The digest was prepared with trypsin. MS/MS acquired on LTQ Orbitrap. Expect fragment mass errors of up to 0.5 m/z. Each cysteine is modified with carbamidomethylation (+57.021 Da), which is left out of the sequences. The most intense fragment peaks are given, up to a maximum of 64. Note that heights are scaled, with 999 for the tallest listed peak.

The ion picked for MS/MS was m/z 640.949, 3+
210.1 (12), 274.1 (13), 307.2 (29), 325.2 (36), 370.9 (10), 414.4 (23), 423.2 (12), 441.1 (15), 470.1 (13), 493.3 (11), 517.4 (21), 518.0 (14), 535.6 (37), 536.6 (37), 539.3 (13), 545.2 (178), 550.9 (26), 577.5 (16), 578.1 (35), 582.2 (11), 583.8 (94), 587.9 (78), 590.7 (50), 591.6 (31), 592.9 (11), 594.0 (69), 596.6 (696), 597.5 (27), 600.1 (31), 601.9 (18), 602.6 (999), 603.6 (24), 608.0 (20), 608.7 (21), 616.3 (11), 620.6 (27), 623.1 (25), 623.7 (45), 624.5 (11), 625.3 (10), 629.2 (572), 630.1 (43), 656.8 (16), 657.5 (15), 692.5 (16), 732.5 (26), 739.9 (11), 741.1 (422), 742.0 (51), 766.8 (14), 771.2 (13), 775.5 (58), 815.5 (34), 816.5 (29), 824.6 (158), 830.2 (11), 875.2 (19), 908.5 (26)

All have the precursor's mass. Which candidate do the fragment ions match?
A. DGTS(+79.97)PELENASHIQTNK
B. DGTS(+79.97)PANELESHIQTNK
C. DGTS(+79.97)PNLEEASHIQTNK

It's B: DGTS(+79.97)PANELESHIQTNK. Matches among the b and y ions: 10 for A, 14 for B and 10 for C.

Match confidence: 99%
Fragment annotation: y16^3 (602.6), y13^2 (741.1), y14^2 (824.6), y15^3 (583.8), y14-98^2 (775.5), y10^2 (600.1), y7^2 (414.4)